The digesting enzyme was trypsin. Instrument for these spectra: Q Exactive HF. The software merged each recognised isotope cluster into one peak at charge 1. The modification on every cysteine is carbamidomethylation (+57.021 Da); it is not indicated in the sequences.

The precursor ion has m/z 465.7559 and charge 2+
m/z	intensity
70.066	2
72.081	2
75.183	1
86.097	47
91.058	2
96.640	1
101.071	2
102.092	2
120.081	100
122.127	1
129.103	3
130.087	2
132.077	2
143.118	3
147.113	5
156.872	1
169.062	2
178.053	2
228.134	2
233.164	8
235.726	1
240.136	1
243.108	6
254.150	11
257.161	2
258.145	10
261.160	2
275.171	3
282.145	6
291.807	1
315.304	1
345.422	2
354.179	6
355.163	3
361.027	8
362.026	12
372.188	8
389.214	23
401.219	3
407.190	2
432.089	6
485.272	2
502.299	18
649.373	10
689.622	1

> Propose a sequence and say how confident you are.
[Gln->pyro-Glu]-QGIFLNQK - confident

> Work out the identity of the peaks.
86.097 → imm(L/I)
101.071 → imm(Q)
120.081 → imm(F)
129.103 → y1-H2O
130.087 → y1-NH3
147.113 → y1
169.062 → b2
228.134 → int(LN)
233.164 → int(IF-CO)
243.108 → int(NQ)
254.150 → a3
257.161 → y2-H2O
258.145 → y2-NH3
261.160 → int(IF)
275.171 → y2
282.145 → b3
372.188 → y3-NH3
389.214 → y3
485.272 → y4-NH3
502.299 → y4
649.373 → y5

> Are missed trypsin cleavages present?
It has none.

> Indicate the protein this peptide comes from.
Small ribosomal subunit protein uS17 N-terminal domain-containing protein (BJF96_g4375, A0A2J8F4N5), residues 16 to 23.

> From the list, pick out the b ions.
b2 and b3.